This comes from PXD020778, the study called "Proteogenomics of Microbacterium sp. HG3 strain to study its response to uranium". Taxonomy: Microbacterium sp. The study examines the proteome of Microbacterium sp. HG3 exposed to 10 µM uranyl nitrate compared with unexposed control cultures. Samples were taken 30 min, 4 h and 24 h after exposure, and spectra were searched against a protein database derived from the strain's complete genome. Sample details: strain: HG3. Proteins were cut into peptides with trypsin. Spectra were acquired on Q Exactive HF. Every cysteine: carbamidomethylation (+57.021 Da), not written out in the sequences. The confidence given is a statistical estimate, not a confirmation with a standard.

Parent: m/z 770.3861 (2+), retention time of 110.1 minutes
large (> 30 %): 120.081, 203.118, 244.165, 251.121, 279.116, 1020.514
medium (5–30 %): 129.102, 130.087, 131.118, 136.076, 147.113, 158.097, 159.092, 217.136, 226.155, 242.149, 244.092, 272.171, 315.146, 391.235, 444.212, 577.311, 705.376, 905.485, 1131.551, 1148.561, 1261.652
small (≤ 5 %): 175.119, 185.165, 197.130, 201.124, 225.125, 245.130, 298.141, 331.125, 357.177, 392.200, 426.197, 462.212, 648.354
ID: FMLQDSIGAWFPK
How sure: very high
Mods: none
Theoretical neutral mass: 1538.7592 Da
Matched intensity: 77%
Bonds covered: 10 of 12
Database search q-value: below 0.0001
Measured neutral mass: 1538.758 Da
Peak labels:
120.081 → Imm-F
129.102 → y1-H2O
130.087 → y1-NH3
147.113 → y1
159.092 → Imm-W
201.124 → internal SI
217.136 → internal ML-CO
226.155 → y2-H2O
242.149 → internal LQ
244.092 → internal QD
244.165 → y2
245.130 → internal ML
251.121 → a2
279.116 → b2
315.146 → internal GAW
331.125 → internal QDS
357.177 → internal LQD
391.235 → y3
392.200 → b3
462.212 → internal GAWF
577.311 → y4
648.354 → y5
705.376 → y6
905.485 → y8
1020.514 → y9
1148.561 → y10
1261.652 → y11